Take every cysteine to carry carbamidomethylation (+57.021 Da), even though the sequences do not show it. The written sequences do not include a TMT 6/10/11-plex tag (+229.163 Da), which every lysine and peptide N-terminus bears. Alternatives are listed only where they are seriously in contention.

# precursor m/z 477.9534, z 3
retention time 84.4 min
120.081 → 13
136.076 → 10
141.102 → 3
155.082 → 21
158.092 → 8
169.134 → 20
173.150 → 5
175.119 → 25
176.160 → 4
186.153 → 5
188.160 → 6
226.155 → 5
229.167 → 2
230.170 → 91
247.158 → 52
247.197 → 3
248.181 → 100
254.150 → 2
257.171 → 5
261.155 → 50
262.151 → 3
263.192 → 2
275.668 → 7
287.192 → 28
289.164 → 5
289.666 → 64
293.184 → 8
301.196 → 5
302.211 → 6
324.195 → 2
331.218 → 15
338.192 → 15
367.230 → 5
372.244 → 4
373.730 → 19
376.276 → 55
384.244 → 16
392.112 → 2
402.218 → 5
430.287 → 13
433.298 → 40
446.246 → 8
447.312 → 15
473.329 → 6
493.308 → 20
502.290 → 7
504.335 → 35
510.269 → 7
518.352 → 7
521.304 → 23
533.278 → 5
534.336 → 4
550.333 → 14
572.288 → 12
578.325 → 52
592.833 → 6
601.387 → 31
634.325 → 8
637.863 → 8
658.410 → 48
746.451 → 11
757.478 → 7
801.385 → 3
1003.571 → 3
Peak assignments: y_1 +K at 376.276, y_2 +G at 433.298, y_3 +A at 504.335, y_4 +P at 601.387, y_4++ at 301.196, y_5 +G at 658.410, y_6 +V at 757.478, b_1 +G at 287.192, b_2 +P at 384.244, b_3 +H at 521.304, b_3++ at 261.155, b_4 +G at 578.325, b_4++ at 289.666, b_5++ +P at 338.192, a_3 at 493.308, a_4 at 550.333, int. GP at 155.082, int. GPV at 254.150, tag ion at 230.170
Ranked matches:
- GPHGPVGPAGK 99%
Modifications: only the fixed ones | Monoisotopic mass: 1430.8400 Da | Bond coverage: 10 of 10

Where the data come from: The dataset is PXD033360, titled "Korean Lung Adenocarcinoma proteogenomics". The sample originates from Homo sapiens. Sample conditions: material: lung tissue; clinical group: never-smoker lung adenocarcinoma without EGFR or ALK alteration; extract: tryptic peptides, high-pH reversed-phase fraction, global proteome; fraction: 1. Proteolysis: trypsin. Instrument and fragmentation method: Q Exactive, HCD.